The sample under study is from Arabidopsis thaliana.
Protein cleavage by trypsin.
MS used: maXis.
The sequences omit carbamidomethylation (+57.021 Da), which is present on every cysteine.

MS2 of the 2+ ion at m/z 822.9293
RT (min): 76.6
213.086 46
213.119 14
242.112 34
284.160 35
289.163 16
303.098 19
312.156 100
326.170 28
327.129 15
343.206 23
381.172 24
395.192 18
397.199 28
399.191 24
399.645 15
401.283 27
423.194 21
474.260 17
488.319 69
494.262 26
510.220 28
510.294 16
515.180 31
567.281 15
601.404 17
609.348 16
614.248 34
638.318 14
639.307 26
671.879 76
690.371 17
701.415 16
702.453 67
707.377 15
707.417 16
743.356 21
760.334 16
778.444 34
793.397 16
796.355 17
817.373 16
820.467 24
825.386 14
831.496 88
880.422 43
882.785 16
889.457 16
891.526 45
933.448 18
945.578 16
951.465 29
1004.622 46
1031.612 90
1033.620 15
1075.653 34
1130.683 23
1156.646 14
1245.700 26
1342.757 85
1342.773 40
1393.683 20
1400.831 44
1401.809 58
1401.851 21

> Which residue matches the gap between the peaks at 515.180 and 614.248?
Measured gap 99.068 versus residue mass 99.068: a match to valine (V).

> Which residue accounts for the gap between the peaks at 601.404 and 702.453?
The gap is 101.049, which matches threonine (T), residue mass 101.048.

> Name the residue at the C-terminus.
R = arginine.

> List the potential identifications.
(ac)-MEPDVSIETLSIIR
Confidence in the match: 99%

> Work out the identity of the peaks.
303.098 [b2], 312.156 [int PDV], 401.283 [y3], 488.319 [y4], 515.180 [b4], 601.404 [y5], 614.248 [b5], 671.879 [y12++], 702.453 [y6], 796.355 [b7-H2O], 831.496 [y7], 1031.612 [y9], 1130.683 [y10], 1245.700 [y11], 1342.757 [y12]
Probable co-eluting peptide: IDGSGQMAITVDVEVASDTPHPAR/3 at m/z 822.74, with 343.206 [y3], 760.334 [b8], 793.397 [y7], 880.422 [y8], 951.465 [y9]